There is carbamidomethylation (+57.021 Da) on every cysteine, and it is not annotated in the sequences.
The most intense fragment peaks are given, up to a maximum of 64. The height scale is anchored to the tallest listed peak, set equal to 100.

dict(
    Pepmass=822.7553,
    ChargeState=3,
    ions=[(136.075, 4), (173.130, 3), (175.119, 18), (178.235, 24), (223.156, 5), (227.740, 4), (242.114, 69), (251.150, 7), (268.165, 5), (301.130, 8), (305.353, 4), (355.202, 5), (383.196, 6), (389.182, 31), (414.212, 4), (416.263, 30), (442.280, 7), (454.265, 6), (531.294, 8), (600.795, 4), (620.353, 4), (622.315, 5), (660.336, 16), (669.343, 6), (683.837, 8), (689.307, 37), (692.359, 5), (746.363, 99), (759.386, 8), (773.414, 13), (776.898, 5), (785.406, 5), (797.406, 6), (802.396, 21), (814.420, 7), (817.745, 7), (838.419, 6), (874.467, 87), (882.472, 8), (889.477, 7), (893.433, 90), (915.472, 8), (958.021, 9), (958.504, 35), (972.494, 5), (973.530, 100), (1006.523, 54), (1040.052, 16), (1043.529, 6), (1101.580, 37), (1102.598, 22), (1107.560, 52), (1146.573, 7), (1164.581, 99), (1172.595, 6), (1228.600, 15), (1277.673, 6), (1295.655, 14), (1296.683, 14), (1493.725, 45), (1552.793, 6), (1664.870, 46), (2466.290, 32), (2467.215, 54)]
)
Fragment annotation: 175.12 [y1] | 416.26 [y3] | 531.29 [y4] | 660.34 [y5] | 773.41 [y6] | 874.47 [y7] | 973.53 [y8] | 1101.58 [y9] | 1295.66 [y11] | 1664.87 [y15] | 889.48 [y16^2+] | 958.02 [y17^2+] | 242.11 [b2] | 389.18 [b3] | 689.31 [b5] | 802.40 [b6] | 915.47 [b7] | 972.49 [b8] | 1043.53 [b9] | 1228.60 [b11] | 1493.73 [b13] | 1146.57 [b20^2+] | 1277.67 [y11-H2O] | 838.42 [b15-H2O^2+] | 223.16 [internal HI-CO] | 251.15 [internal HI] | 301.13 [internal YH] | 414.21 [internal YHI] | 136.08 [Imm-Y]
Best candidate: (ac)-AQFYHILGAQGHQVTIEDLQR
Confidence: almost certain, 99%
Mods: acetylation on the N-terminus
Calculated mass: 2465.2452 Da
Mass error: -0.4 ppm
Share of listed intensity explained: 48%
Protein: GATA zinc finger domain-containing protein 10-like (LOC113495160, A0A7E5VMM8)
Location: 2-22

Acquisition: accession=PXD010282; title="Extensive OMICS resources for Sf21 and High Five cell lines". Species listed for the study: Spodoptera frugiperda and Trichoplusia ni. Digestion protease: trypsin. The software merged each recognised isotope cluster into one peak at charge 1.